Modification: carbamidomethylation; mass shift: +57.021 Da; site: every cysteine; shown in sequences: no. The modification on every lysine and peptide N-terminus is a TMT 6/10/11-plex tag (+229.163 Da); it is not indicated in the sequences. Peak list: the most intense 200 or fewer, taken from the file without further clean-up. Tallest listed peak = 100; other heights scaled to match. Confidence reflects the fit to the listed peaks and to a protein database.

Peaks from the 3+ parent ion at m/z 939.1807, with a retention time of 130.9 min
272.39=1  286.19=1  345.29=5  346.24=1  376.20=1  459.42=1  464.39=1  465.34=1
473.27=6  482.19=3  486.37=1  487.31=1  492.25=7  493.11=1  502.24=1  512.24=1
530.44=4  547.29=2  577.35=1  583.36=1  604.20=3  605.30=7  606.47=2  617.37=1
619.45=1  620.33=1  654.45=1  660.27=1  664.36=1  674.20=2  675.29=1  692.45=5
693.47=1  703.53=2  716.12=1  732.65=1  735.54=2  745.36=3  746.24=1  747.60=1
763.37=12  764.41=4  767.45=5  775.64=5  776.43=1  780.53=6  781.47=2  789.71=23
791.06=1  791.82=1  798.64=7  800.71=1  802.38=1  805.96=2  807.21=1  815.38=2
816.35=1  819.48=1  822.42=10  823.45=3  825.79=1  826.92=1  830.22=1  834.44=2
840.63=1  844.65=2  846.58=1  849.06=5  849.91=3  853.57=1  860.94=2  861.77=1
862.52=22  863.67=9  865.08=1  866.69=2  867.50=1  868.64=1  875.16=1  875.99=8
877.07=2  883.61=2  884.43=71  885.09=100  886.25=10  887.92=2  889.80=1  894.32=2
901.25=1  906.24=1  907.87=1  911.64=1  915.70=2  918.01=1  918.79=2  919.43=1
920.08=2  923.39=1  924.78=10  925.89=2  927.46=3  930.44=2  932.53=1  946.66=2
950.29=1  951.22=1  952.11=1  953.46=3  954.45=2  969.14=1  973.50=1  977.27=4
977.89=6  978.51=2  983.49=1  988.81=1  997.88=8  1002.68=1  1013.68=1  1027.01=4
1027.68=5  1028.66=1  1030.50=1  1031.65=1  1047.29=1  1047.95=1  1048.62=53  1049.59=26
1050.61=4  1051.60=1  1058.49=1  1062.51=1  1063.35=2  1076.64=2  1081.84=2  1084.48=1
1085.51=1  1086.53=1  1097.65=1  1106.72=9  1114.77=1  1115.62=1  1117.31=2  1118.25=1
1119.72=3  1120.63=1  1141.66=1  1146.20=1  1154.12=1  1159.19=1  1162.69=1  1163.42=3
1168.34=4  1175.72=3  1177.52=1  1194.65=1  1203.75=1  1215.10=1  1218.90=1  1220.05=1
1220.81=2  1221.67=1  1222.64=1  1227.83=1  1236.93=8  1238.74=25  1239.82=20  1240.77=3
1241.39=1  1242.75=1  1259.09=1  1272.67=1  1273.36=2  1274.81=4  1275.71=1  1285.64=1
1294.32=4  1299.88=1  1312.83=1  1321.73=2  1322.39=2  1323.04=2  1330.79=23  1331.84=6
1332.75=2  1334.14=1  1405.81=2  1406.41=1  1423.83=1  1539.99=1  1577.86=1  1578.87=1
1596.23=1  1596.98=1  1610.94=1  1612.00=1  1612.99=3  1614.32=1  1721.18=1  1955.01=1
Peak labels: 482.19 = y4, 822.42 = y8, 953.46 = y9 +M, 1238.74 = y12 +PGM, 798.64 = y13++ +K, 849.06 = y14++ +T, 884.43 = y15++ +A, 1027.01 = y18++ +VAN[Deamidated], 345.29 = b1 +D, 492.25 = b2 +F, 605.30 = b3 +L, 692.45 = b4 +S, 763.37 = b5 +A, 862.52 = b6 +V, 1048.62 = b8 +AN[Deamidated], 1119.72 = b9 +A, 866.69 = b13++, 997.88 = b15++ +MM, 1081.84 = b17++ +PA, 1117.31 = b18++ +A, 745.36 = b5-H2O, 780.53 = b11-H2O++, 789.71 = b11++ or y13-H2O++, 493.11 = b2 iso1, 606.47 = b3 iso1, 693.47 = b4 iso1, 746.24 = b5-H2O iso1, 764.41 = b5 iso1, 823.45 = y8 iso1, 863.67 = b6 iso1, 954.45 = y9 iso1, 1049.59 = b8 iso1, 1120.63 = b9 iso1, 1239.82 = y12 iso1
Call: DFLSAVAN[Deamidated]ATKPGMMPAATPLPR
P(correct): 99%
Mods: deamidation on N8
Elemental formula: C120[13C]8H209N29[15N]2O35S2
Error: +0.9 ppm
Explained intensity: 47%
Bonds covered: 16 of 22
Species: Paratrimastix pyriformis
Residues the ladder does not order: A7-N8, P12-G13, P16-A17, P20-R23

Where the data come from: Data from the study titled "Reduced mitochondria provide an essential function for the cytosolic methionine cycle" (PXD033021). Sample: Paratrimastix pyriformis. The sample: material: cells; tmt channels: differential centrifugation subcellular fractions (LOPIT). Protease: trypsin. Fragmentation was carried out by CID, with Orbitrap Fusion as the instrument. Fragment masses are of low resolution, good to about 0.5 m/z.